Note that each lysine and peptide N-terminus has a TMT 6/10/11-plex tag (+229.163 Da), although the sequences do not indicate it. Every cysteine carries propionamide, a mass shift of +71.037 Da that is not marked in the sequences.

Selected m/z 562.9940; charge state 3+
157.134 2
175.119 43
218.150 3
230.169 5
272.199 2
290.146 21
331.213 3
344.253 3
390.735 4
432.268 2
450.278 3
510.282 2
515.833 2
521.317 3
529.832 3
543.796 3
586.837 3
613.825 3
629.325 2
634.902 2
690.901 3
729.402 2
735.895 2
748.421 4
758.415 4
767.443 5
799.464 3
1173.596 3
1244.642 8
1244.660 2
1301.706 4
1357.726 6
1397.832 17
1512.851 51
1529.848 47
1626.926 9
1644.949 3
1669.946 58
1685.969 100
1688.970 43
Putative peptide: REWKPLEDR (confidence 0.98)
Molecular formula: C70[13C]8H125N19[15N]2O20 | Precursor error: -1.0 ppm | Backbone bonds with an ion: 6 of 8 | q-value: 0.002 | Source protein: Choline transporter-like protein 1 (Slc44a1, Q6X893) | Measured neutral mass: 1685.960 Da
Assigned peaks:
y1	175.119
cleaved tag	230.169
y2	290.146
b4-NH3²⁺	521.317
b4²⁺	529.832
y7²⁺	586.837
y5	629.325
b6²⁺	634.902
b7-NH3²⁺	690.901
b8-NH3²⁺	748.421
y8	1301.706
b7	1397.832
b8	1512.851

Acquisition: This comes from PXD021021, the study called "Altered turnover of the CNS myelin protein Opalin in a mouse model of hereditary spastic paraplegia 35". In terms of species, the sample is from Mus musculus. Conditions of this sample: material: brain myelin; mixed conditions: wild type and FA2H knockout at 6, 13 and 17 months. Proteolysis: trypsin. Data were collected on LTQ Orbitrap Velos. Fragments with a clear isotope pattern were recalculated as singly charged ions.